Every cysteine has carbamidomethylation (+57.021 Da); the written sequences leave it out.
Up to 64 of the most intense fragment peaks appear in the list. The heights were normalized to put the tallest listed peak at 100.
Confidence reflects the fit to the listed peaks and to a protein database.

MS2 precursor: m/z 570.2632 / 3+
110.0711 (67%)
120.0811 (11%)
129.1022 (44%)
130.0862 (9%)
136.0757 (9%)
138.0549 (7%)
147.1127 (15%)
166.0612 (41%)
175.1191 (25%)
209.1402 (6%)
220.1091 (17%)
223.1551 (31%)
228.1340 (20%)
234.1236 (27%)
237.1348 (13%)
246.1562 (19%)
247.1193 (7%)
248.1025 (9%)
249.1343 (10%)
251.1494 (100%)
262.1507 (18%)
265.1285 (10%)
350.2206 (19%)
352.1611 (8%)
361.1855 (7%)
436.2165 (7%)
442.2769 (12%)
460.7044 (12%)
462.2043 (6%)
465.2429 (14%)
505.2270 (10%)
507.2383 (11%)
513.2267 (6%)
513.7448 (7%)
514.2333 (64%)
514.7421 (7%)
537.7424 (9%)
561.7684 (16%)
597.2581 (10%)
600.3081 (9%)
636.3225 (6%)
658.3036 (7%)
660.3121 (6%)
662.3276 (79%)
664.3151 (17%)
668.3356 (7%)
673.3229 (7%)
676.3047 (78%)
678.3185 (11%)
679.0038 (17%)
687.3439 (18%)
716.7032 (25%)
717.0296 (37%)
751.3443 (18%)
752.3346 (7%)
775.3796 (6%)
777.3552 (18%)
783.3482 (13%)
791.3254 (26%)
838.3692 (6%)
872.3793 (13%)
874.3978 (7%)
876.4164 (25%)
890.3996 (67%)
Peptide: INMNGINNSSGM(ox)VDAR - fairly high
Modified residues: oxidation on M12
Formula: C66H113N23O26S2
Mass error: +0.5 ppm
Intensity explained: 11%
Cleavages seen: 7 of 15
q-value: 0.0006
Measured neutral mass: 1707.768 Da
Order not fixed by the main ion series: I1-N2, M3-N8, G11-V13
Fragment matches:
110.0711 (67%) [?]
120.0811 (11%) [?]
129.1022 (44%) [?]
130.0862 (9%) [?]
136.0757 (9%) [?]
138.0549 (7%) [?]
147.1127 (15%) [?]
166.0612 (41%) [?]
175.1191 (25%) [y1+]
209.1402 (6%) [?]
220.1091 (17%) [?]
223.1551 (31%) [?]
228.1340 (20%) [b2+]
234.1236 (27%) [?]
237.1348 (13%) [?]
246.1562 (19%) [y2+]
247.1193 (7%) [?]
248.1025 (9%) [?]
249.1343 (10%) [?]
251.1494 (100%) [?]
262.1507 (18%) [?]
265.1285 (10%) [?]
350.2206 (19%) [?]
352.1611 (8%) [?]
361.1855 (7%) [y3+]
436.2165 (7%) [?]
442.2769 (12%) [?]
460.7044 (12%) [?]
462.2043 (6%) [?]
465.2429 (14%) [?]
505.2270 (10%) [?]
507.2383 (11%) [?]
513.2267 (6%) [?]
513.7448 (7%) [?]
514.2333 (64%) [?]
514.7421 (7%) [?]
537.7424 (9%) [?]
561.7684 (16%) [?]
597.2581 (10%) [?]
600.3081 (9%) [y6-CH4SO+]
636.3225 (6%) [?]
658.3036 (7%) [?]
660.3121 (6%) [?]
662.3276 (79%) [?]
664.3151 (17%) [y6+]
668.3356 (7%) [?]
673.3229 (7%) [?]
676.3047 (78%) [?]
678.3185 (11%) [?]
679.0038 (17%) [?]
687.3439 (18%) [y7-CH4SO+]
716.7032 (25%) [?]
717.0296 (37%) [?]
751.3443 (18%) [y7+]
752.3346 (7%) [?]
775.3796 (6%) [?]
777.3552 (18%) [?]
783.3482 (13%) [?]
791.3254 (26%) [?]
838.3692 (6%) [y8+]
872.3793 (13%) [?]
874.3978 (7%) [?]
876.4164 (25%) [?]
890.3996 (67%) [?]

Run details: The study's record names Homo sapiens and Mus musculus. Sample conditions: strain: C57BL/6; material: cerebellum; genotype: Sacs knockout; extract: whole tissue lysate (8 M urea); method: Orbitrap Exploris 480. Cleavage enzyme: trypsin. Acquired with HCD fragmentation.